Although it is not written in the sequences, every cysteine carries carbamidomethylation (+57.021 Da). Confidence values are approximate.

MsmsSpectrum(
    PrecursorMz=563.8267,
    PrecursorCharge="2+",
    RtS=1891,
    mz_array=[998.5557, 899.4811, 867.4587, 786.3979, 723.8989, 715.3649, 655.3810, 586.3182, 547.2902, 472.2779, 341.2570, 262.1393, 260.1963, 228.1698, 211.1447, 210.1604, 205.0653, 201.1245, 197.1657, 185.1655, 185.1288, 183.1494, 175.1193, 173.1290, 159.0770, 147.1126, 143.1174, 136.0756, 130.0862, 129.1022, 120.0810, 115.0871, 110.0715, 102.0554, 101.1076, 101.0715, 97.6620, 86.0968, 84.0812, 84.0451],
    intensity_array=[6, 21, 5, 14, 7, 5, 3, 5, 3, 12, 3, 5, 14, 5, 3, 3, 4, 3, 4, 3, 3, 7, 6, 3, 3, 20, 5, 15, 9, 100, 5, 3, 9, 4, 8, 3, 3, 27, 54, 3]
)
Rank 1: KVIAENPDLK [secure]
Modifications: none
Formula: C50H87N13O16
Calculated mass: 1125.6394 Da
Backbone bonds with an ion: 8 of 9
Measured neutral mass: 1125.639 Da
Residues the ladder does not order: P7-D8
Peak assignments:
84.0451: imm. E-H2O
84.0812: imm. K-NH3
86.0968: imm. L/I
101.1076: a1
102.0554: imm. E
129.1022: y1-H2O
130.0862: y1-NH3
147.1126: y1
210.1604: b2-H2O
211.1447: b2-NH3
228.1698: b2
260.1963: y2
341.2570: b3
472.2779: y4
586.3182: y5
655.3810: b6
715.3649: y6
786.3979: y7
867.4587: b8
899.4811: y8
998.5557: y9

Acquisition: The protease here was trypsin. Spectra were acquired by HCD fragmentation; the instrument was Q Exactive Plus.